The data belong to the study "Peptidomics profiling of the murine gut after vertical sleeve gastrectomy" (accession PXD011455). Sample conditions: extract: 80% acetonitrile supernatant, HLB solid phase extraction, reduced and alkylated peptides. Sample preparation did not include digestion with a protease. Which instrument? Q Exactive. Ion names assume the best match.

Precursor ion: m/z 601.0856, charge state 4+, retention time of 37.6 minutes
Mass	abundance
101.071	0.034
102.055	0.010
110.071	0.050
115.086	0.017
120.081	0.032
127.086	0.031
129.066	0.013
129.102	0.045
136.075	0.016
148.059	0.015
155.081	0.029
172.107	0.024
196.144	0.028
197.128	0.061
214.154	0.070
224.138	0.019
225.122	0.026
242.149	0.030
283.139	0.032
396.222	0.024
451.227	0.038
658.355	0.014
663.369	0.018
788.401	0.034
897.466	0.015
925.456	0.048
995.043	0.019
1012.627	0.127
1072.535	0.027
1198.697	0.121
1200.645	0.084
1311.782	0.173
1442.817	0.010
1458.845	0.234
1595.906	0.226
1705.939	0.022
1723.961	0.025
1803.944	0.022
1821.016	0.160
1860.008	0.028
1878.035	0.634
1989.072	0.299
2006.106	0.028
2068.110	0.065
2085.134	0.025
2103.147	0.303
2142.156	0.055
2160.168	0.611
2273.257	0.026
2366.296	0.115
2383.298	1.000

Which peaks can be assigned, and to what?
101.071 a1
110.071 immonium H
120.081 immonium F
127.086 int(GP-CO)
155.081 int(GP)
214.154 a2
224.138 b2-H2O
225.122 b2-NH3
242.149 b2
283.139 int(GPQ)
396.222 b4
788.401 b8-H2O
925.456 b9-H2O
995.043 y17-NH3++
1012.627 y8
1072.535 b10-H2O
1198.697 y10
1311.782 y11
1458.845 y12
1595.906 y13
1705.939 y14-H2O
1723.961 y14
1821.016 y15
1878.035 y16
1989.072 y17-NH3
2006.106 y17
2085.134 y18-H2O
2103.147 y18
2142.156 y19-H2O
2160.168 y19
2273.257 y20

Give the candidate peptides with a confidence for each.
QLGPQGPQHFIADLSKKQRPR
Confidence in the match: very high